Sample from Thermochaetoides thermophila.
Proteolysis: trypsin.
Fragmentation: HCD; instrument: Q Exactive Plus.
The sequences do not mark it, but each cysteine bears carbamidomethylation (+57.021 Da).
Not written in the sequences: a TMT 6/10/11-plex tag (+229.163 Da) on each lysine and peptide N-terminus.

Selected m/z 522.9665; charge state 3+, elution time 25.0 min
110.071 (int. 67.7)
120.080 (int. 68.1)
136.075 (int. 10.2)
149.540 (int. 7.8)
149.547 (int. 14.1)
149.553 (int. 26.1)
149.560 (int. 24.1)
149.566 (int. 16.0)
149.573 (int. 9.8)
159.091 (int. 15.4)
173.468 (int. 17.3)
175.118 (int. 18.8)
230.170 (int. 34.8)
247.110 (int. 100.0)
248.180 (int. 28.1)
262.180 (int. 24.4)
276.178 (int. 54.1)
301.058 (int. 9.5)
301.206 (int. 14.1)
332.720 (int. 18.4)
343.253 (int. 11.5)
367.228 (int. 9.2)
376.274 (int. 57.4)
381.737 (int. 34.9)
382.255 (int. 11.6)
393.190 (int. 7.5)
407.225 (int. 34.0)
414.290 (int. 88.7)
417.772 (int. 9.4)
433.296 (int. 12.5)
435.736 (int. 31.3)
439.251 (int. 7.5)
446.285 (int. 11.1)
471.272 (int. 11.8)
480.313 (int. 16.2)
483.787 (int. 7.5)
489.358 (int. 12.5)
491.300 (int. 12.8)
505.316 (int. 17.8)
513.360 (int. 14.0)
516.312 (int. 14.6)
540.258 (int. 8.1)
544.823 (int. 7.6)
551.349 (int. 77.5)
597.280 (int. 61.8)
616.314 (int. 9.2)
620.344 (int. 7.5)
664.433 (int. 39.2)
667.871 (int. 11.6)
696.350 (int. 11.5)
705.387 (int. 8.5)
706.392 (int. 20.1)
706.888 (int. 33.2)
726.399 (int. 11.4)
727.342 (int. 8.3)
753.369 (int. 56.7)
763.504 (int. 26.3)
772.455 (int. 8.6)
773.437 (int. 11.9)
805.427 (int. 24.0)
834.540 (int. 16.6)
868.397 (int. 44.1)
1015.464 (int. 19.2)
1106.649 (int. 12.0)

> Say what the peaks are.
Imm-H: 110.071
cleaved tag: 230.170
y2: 247.110
b3++: 276.178
b4++: 332.720
b1: 367.228
b5++: 382.255
b6++: 417.772
b7++: 446.285
b2: 480.313
b9-H2O++: 516.312
b10-H2O++: 544.823
b3: 551.349
b4: 664.433
b5: 763.504
b6: 834.540
b10: 1106.649

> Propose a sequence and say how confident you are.
HIALVAGGTGITPM (prob. 0.99)

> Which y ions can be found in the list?
y2.

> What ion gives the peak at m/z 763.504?
m/z 763.504 = b5; the first 5 residues (HIALV), charge 1+.

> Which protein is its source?
NADH-cytochrome b5 reductase (CTHT_0060350, G0SF05, Chaetomium thermophilum), residues 209 to 222.

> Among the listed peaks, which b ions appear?
b1, b2, b3, b4, b5, b6, b7 and b10.